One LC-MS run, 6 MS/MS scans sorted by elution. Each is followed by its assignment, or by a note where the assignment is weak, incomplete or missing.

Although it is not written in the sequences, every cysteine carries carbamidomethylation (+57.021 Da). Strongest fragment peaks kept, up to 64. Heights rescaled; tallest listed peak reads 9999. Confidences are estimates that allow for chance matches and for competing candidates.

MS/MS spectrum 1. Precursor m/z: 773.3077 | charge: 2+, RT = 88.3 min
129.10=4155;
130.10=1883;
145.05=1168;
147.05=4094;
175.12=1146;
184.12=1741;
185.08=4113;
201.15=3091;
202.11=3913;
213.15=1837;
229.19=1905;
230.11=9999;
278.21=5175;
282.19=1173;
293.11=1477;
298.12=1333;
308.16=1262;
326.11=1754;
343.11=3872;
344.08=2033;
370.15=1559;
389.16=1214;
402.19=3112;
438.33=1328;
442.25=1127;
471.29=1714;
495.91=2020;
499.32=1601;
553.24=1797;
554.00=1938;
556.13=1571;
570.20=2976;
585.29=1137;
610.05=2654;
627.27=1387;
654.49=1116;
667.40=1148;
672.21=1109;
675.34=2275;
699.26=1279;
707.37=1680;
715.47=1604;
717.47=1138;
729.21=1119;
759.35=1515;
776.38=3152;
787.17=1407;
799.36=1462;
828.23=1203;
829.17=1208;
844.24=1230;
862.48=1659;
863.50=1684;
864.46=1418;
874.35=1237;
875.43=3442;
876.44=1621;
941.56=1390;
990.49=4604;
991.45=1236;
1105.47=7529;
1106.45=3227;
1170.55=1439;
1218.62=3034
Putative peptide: NDLDDVS(+79.97)HYEMK
Reliability: secure
Next best: none
Theoretical neutral mass: 1544.5854 Da
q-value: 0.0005
Peaks accounted for:
129.10=4155 = y1-H2O;
130.10=1883 = none;
145.05=1168 = none;
147.05=4094 = y1;
175.12=1146 = none;
184.12=1741 = none;
185.08=4113 = none;
201.15=3091 = none;
202.11=3913 = a2;
213.15=1837 = none;
229.19=1905 = none;
230.11=9999 = b2;
278.21=5175 = y2;
282.19=1173 = none;
293.11=1477 = none;
298.12=1333 = none;
308.16=1262 = none;
326.11=1754 = b3-NH3;
343.11=3872 = b3;
344.08=2033 = none;
370.15=1559 = none;
389.16=1214 = y3-H2O;
402.19=3112 = none;
438.33=1328 = none;
442.25=1127 = none;
471.29=1714 = none;
495.91=2020 = y8-H3PO4²⁺;
499.32=1601 = none;
553.24=1797 = y4-NH3 or y9-H3PO4²⁺;
554.00=1938 = none;
556.13=1571 = b5-NH3;
570.20=2976 = y4;
585.29=1137 = none;
610.05=2654 = none;
627.27=1387 = none;
654.49=1116 = none;
667.40=1148 = y11-H3PO4²⁺;
672.21=1109 = b6;
675.34=2275 = none;
699.26=1279 = none;
707.37=1680 = y5;
715.47=1604 = none;
717.47=1138 = none;
729.21=1119 = none;
759.35=1515 = none;
776.38=3152 = y6-H3PO4;
787.17=1407 = none;
799.36=1462 = none;
828.23=1203 = none;
829.17=1208 = none;
844.24=1230 = none;
862.48=1659 = none;
863.50=1684 = none;
864.46=1418 = none;
874.35=1237 = y6;
875.43=3442 = y7-H3PO4;
876.44=1621 = y7-H3PO4 M+1;
941.56=1390 = none;
990.49=4604 = y8-H3PO4;
991.45=1236 = y8-H3PO4 M+1;
1105.47=7529 = y9-H3PO4;
1106.45=3227 = y9-H3PO4 M+1;
1170.55=1439 = none;
1218.62=3034 = y10-H3PO4

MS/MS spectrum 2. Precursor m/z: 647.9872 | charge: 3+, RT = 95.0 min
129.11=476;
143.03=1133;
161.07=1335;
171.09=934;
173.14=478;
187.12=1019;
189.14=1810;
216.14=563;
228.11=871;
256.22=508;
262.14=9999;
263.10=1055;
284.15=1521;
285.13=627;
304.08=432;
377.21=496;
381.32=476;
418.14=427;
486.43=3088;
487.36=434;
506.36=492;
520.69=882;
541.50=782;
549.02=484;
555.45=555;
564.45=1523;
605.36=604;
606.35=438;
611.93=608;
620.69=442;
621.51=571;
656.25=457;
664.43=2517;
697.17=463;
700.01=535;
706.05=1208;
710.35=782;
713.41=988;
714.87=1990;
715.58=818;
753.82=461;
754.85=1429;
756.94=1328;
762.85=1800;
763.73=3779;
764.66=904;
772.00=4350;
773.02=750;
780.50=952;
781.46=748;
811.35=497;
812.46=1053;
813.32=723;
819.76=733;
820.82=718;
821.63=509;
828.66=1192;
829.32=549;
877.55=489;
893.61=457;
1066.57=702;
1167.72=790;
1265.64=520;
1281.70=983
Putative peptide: STINTSLSS(+79.97)PLRVEDSR
Reliability: probable
Next best: STINTSLS(+79.97)SPLRVEDSR (outside chance)
These differ only in where the modification sits.
Theoretical neutral mass: 1940.9204 Da
Peaks accounted for under the best match:
129.11=476 = none;
143.03=1133 = none;
161.07=1335 = a2;
171.09=934 = b2-H2O;
173.14=478 = none;
187.12=1019 = none;
189.14=1810 = b2;
216.14=563 = none;
228.11=871 = none;
256.22=508 = none;
262.14=9999 = y2;
263.10=1055 = none;
284.15=1521 = b3-H2O;
285.13=627 = none;
304.08=432 = none;
377.21=496 = y3;
381.32=476 = y6²⁺;
418.14=427 = none;
486.43=3088 = y8²⁺ or b9²⁺;
487.36=434 = none;
506.36=492 = y4;
520.69=882 = y9-H3PO4²⁺;
541.50=782 = none;
549.02=484 = none;
555.45=555 = none;
564.45=1523 = y10-H3PO4²⁺;
605.36=604 = y5;
606.35=438 = none;
611.93=608 = none;
620.69=442 = none;
621.51=571 = none;
656.25=457 = none;
664.43=2517 = y12-H3PO4²⁺;
697.17=463 = none;
700.01=535 = none;
706.05=1208 = none;
710.35=782 = none;
713.41=988 = y12²⁺;
714.87=1990 = y13-H3PO4²⁺;
715.58=818 = none;
753.82=461 = none;
754.85=1429 = y13-H2O²⁺;
756.94=1328 = none;
762.85=1800 = none;
763.73=3779 = y13²⁺;
764.66=904 = none;
772.00=4350 = y14-H3PO4²⁺;
773.02=750 = none;
780.50=952 = none;
781.46=748 = none;
811.35=497 = none;
812.46=1053 = none;
813.32=723 = none;
819.76=733 = none;
820.82=718 = none;
821.63=509 = none;
828.66=1192 = y15-H3PO4²⁺;
829.32=549 = none;
877.55=489 = y15²⁺;
893.61=457 = none;
1066.57=702 = none;
1167.72=790 = none;
1265.64=520 = none;
1281.70=983 = none

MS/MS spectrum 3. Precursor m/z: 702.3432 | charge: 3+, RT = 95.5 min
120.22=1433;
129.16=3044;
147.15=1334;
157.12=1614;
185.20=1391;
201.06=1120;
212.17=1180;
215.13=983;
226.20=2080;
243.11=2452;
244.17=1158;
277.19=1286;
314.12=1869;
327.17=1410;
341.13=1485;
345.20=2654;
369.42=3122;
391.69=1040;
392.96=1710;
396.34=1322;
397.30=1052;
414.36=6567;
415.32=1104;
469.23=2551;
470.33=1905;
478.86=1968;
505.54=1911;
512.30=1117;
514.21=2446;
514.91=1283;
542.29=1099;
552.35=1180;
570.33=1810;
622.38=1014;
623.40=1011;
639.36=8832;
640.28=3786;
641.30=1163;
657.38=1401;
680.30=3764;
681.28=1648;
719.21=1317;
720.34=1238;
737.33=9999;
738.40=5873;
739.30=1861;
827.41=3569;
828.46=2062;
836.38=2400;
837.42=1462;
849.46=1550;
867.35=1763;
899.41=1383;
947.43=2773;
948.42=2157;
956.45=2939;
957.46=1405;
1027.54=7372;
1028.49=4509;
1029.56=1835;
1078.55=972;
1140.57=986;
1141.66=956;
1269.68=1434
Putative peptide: KPQDPNFEAIEVPQS(+79.97)PTK
Reliability: probable
Next best: none
Theoretical neutral mass: 2103.9878 Da
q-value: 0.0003
Peaks accounted for:
120.22=1433 = immonium F;
129.16=3044 = y1-H2O;
147.15=1334 = y1;
157.12=1614 = none;
185.20=1391 = none;
201.06=1120 = none;
212.17=1180 = none;
215.13=983 = none;
226.20=2080 = b2;
243.11=2452 = none;
244.17=1158 = none;
277.19=1286 = none;
314.12=1869 = none;
327.17=1410 = y3-H2O;
341.13=1485 = none;
345.20=2654 = y3;
369.42=3122 = y6²⁺;
391.69=1040 = none;
392.96=1710 = none;
396.34=1322 = none;
397.30=1052 = none;
414.36=6567 = b7²⁺;
415.32=1104 = none;
469.23=2551 = b4;
470.33=1905 = none;
478.86=1968 = b8²⁺;
505.54=1911 = none;
512.30=1117 = y4;
514.21=2446 = b9²⁺;
514.91=1283 = none;
542.29=1099 = y5-H3PO4;
552.35=1180 = none;
570.33=1810 = none;
622.38=1014 = none;
623.40=1011 = none;
639.36=8832 = y6-H3PO4;
640.28=3786 = none;
641.30=1163 = none;
657.38=1401 = none;
680.30=3764 = b6;
681.28=1648 = b6 M+1;
719.21=1317 = none;
720.34=1238 = none;
737.33=9999 = y6;
738.40=5873 = y6 M+1;
739.30=1861 = none;
827.41=3569 = b7;
828.46=2062 = b7 M+1;
836.38=2400 = y7;
837.42=1462 = y7 M+1;
849.46=1550 = none;
867.35=1763 = none;
899.41=1383 = none;
947.43=2773 = y8-H2O;
948.42=2157 = none;
956.45=2939 = b8;
957.46=1405 = b8 M+1;
1027.54=7372 = b9;
1028.49=4509 = b9 M+1;
1029.56=1835 = none;
1078.55=972 = y9;
1140.57=986 = b10;
1141.66=956 = none;
1269.68=1434 = b11

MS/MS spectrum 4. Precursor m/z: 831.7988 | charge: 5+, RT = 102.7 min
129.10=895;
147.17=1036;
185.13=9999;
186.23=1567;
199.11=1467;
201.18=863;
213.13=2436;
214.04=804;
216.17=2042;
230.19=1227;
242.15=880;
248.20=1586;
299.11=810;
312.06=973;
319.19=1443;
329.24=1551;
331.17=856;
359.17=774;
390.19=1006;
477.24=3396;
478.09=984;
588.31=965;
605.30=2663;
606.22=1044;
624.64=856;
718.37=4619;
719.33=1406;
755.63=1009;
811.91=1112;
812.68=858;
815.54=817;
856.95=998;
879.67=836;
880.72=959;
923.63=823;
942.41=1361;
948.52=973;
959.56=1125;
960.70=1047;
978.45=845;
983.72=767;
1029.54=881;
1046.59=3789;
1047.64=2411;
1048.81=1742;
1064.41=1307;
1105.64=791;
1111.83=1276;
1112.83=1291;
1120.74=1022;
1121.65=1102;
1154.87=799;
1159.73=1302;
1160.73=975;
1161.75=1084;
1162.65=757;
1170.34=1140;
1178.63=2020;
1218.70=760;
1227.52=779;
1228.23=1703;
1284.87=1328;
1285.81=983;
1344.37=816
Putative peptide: VISQDTQPHQQKS(+79.97)PSHDNEAGSVDNSEISQLLQSAATK
Reliability: uncertain
Next best: VISQDTQPHQQKSPS(+79.97)HDNEAGSVDNSEISQLLQSAATK (outside chance); VIS(+79.97)QDTQPHQQKSPSHDNEAGSVDNSEISQLLQSAATK (outside chance); VISQDT(+79.97)QPHQQKSPSHDNEAGSVDNSEISQLLQSAATK (outside chance)
These differ only in where the modification sits.
Peaks accounted for under the best match:
129.10=895 = y1-H2O;
147.17=1036 = y1;
185.13=9999 = a2;
186.23=1567 = none;
199.11=1467 = none;
201.18=863 = none;
213.13=2436 = b2;
214.04=804 = none;
216.17=2042 = none;
230.19=1227 = none;
242.15=880 = none;
248.20=1586 = y2;
299.11=810 = none;
312.06=973 = none;
319.19=1443 = y3;
329.24=1551 = none;
331.17=856 = none;
359.17=774 = none;
390.19=1006 = y4;
477.24=3396 = y5;
478.09=984 = y5 M+1;
588.31=965 = y6-NH3;
605.30=2663 = y6;
606.22=1044 = y6 M+1;
624.64=856 = none;
718.37=4619 = y7;
719.33=1406 = y7 M+1;
755.63=1009 = none;
811.91=1112 = none;
812.68=858 = none;
815.54=817 = none;
856.95=998 = none;
879.67=836 = none;
880.72=959 = none;
923.63=823 = none;
942.41=1361 = none;
948.52=973 = b17-H3PO4²⁺;
959.56=1125 = y9;
960.70=1047 = none;
978.45=845 = a9;
983.72=767 = none;
1029.54=881 = y10-NH3;
1046.59=3789 = y10;
1047.64=2411 = y10 M+1;
1048.81=1742 = none;
1064.41=1307 = none;
1105.64=791 = b20-H3PO4²⁺;
1111.83=1276 = none;
1112.83=1291 = none;
1120.74=1022 = none;
1121.65=1102 = none;
1154.87=799 = b20²⁺;
1159.73=1302 = y11;
1160.73=975 = y11 M+1;
1161.75=1084 = none;
1162.65=757 = none;
1170.34=1140 = none;
1178.63=2020 = none;
1218.70=760 = none;
1227.52=779 = b23-H3PO4²⁺;
1228.23=1703 = none;
1284.87=1328 = b24-H3PO4²⁺;
1285.81=983 = none;
1344.37=816 = none

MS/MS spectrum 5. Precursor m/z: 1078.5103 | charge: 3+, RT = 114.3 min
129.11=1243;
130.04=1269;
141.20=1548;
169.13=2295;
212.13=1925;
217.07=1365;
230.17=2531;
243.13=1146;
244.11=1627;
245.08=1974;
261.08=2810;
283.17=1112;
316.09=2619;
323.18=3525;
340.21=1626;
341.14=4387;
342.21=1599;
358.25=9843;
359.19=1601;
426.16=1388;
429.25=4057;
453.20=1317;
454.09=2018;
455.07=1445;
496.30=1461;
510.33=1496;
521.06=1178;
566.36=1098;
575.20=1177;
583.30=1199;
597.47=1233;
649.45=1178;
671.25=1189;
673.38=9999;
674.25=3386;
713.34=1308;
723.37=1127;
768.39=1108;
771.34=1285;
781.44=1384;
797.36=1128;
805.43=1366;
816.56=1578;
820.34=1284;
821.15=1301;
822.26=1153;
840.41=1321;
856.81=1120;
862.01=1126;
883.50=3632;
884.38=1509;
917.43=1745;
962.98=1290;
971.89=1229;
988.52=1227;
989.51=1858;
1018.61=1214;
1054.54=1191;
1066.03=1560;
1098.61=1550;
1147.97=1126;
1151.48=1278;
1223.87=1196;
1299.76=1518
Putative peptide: QTQLESQGS(+79.97)PAINSANNNSNNTPLPFAPNK
Reliability: favoured
Next best: QTQLES(+79.97)QGSPAINSANNNSNNTPLPFAPNK (outside chance); QTQLESQGSPAINS(+79.97)ANNNSNNTPLPFAPNK (outside chance)
These differ only in where the modification sits.
Peaks accounted for under the best match:
129.11=1243 = y1-H2O;
130.04=1269 = none;
141.20=1548 = none;
169.13=2295 = none;
212.13=1925 = b2-H2O;
217.07=1365 = none;
230.17=2531 = b2;
243.13=1146 = y2-H2O;
244.11=1627 = y2-NH3;
245.08=1974 = none;
261.08=2810 = y2;
283.17=1112 = none;
316.09=2619 = none;
323.18=3525 = none;
340.21=1626 = b3-H2O or y3-H2O;
341.14=4387 = b3-NH3;
342.21=1599 = none;
358.25=9843 = y3;
359.19=1601 = y3 M+1;
426.16=1388 = none;
429.25=4057 = y4;
453.20=1317 = b4-H2O;
454.09=2018 = none;
455.07=1445 = none;
496.30=1461 = none;
510.33=1496 = none;
521.06=1178 = none;
566.36=1098 = none;
575.20=1177 = none;
583.30=1199 = b5-NH3;
597.47=1233 = none;
649.45=1178 = none;
671.25=1189 = none;
673.38=9999 = y6;
674.25=3386 = y6 M+1;
713.34=1308 = none;
723.37=1127 = none;
768.39=1108 = none;
771.34=1285 = none;
781.44=1384 = none;
797.36=1128 = none;
805.43=1366 = none;
816.56=1578 = none;
820.34=1284 = none;
821.15=1301 = none;
822.26=1153 = none;
840.41=1321 = none;
856.81=1120 = y16²⁺;
862.01=1126 = b17-H3PO4²⁺;
883.50=3632 = y8;
884.38=1509 = y8 M+1;
917.43=1745 = none;
962.98=1290 = none;
971.89=1229 = none;
988.52=1227 = none;
989.51=1858 = none;
1018.61=1214 = none;
1054.54=1191 = none;
1066.03=1560 = none;
1098.61=1550 = y10;
1147.97=1126 = none;
1151.48=1278 = none;
1223.87=1196 = none;
1299.76=1518 = y12

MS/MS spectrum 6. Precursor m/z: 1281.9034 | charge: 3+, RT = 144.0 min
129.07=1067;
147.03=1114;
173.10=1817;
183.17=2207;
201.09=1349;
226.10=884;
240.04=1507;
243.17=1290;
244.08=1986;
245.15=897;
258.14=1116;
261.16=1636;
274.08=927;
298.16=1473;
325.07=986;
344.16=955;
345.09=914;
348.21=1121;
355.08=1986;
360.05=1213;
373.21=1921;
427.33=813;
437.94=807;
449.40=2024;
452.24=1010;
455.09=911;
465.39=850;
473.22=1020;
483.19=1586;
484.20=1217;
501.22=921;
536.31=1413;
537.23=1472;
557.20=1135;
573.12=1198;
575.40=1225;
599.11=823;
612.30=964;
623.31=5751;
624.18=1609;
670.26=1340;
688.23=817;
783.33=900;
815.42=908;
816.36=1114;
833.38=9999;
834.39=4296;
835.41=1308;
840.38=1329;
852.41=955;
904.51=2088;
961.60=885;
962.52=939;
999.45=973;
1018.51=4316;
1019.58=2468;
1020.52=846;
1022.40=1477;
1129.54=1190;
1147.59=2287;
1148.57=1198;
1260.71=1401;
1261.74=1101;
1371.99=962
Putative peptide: TVS(+79.97)WADDLESGLGAEDDLEQDEQLEGGAPISSTSNK
Reliability: uncertain
Next best: TVSWADDLES(+79.97)GLGAEDDLEQDEQLEGGAPISSTSNK (outside chance)
These differ only in where the modification sits.
Peaks accounted for under the best match:
129.07=1067 = y1-H2O;
147.03=1114 = y1;
173.10=1817 = a2;
183.17=2207 = b2-H2O;
201.09=1349 = b2;
226.10=884 = none;
240.04=1507 = none;
243.17=1290 = y2-H2O;
244.08=1986 = none;
245.15=897 = none;
258.14=1116 = none;
261.16=1636 = y2;
274.08=927 = none;
298.16=1473 = none;
325.07=986 = none;
344.16=955 = none;
345.09=914 = none;
348.21=1121 = y3;
355.08=1986 = none;
360.05=1213 = none;
373.21=1921 = none;
427.33=813 = none;
437.94=807 = none;
449.40=2024 = y4;
452.24=1010 = none;
455.09=911 = none;
465.39=850 = none;
473.22=1020 = none;
483.19=1586 = none;
484.20=1217 = none;
501.22=921 = none;
536.31=1413 = y5;
537.23=1472 = none;
557.20=1135 = none;
573.12=1198 = none;
575.40=1225 = none;
599.11=823 = none;
612.30=964 = none;
623.31=5751 = y6;
624.18=1609 = y6 M+1;
670.26=1340 = none;
688.23=817 = none;
783.33=900 = none;
815.42=908 = y8-H2O;
816.36=1114 = none;
833.38=9999 = y8;
834.39=4296 = y8 M+1;
835.41=1308 = none;
840.38=1329 = none;
852.41=955 = none;
904.51=2088 = y9;
961.60=885 = y10;
962.52=939 = none;
999.45=973 = b9-H3PO4;
1018.51=4316 = y11;
1019.58=2468 = y11 M+1;
1020.52=846 = none;
1022.40=1477 = none;
1129.54=1190 = y12-H2O;
1147.59=2287 = y12;
1148.57=1198 = y12 M+1;
1260.71=1401 = y13;
1261.74=1101 = y13 M+1;
1371.99=962 = none

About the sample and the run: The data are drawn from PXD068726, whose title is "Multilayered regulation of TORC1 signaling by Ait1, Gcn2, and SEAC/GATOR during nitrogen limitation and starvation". Taxon: Saccharomyces cerevisiae. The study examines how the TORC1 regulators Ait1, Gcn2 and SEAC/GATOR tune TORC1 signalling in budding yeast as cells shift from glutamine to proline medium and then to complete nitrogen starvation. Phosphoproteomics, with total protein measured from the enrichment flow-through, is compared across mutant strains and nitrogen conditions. The proteins underwent trypsin digestion. Instrument of acquisition: Orbitrap Fusion Lumos. MS2 resolution: low (0.5 m/z tolerance).